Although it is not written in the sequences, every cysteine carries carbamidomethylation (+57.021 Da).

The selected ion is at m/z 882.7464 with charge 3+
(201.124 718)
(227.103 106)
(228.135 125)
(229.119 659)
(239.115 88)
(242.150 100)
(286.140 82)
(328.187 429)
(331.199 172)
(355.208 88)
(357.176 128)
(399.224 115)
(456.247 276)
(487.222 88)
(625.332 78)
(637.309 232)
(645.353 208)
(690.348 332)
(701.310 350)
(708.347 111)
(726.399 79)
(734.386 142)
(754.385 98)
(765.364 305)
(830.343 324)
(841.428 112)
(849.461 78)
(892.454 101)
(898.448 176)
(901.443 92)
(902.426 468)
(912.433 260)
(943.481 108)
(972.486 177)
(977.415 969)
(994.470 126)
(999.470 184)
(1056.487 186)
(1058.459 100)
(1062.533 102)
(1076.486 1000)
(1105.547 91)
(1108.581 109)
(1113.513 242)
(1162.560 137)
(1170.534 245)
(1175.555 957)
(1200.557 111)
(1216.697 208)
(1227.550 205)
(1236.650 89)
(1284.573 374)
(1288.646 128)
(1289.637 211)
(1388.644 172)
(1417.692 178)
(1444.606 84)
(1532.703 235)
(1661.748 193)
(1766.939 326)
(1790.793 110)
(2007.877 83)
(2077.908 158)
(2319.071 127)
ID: DIVAGIASEEEDEIVVFEGCEHAK
ID confidence: 0.99
Competing matches: none
Calculated monoisotopic mass: 2645.2167 Da | Mass error: +0.3 ppm | Intensity explained: 51% | Cleavages seen: 16 of 23 | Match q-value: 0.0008 | Measured neutral mass: 2645.217 Da
Peaks accounted for: y9 1076.486 | y8 977.415 | y10 1175.555 | a2 201.124 | b2 229.119 | b3 328.187 | y6 701.310 | y7 830.343 | b5 456.247 | y13 1532.703 | y14 1661.748 | y12 1417.692 | y18 2077.908 | y11 1288.646 | y21 2319.071 | internal-VAG 228.135 | b4 399.224 | y22-18(2+) 1200.557 | y15 1790.793 | internal-AGI 242.150 | y3 355.208

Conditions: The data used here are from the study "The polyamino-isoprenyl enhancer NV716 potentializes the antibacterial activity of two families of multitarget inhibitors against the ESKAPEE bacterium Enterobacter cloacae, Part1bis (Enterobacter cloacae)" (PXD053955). The sample is from Enterobacter cloacae. The sample: strain: ATCC 23355; material: cell lysate; extract: streptavidin enrichment of click-labelled proteins. Protease used: trypsin. Spectra from Q Exactive Plus. These are deconvoluted peaks, so an ion of higher charge, the precursor included, can appear at its 1+ m/z.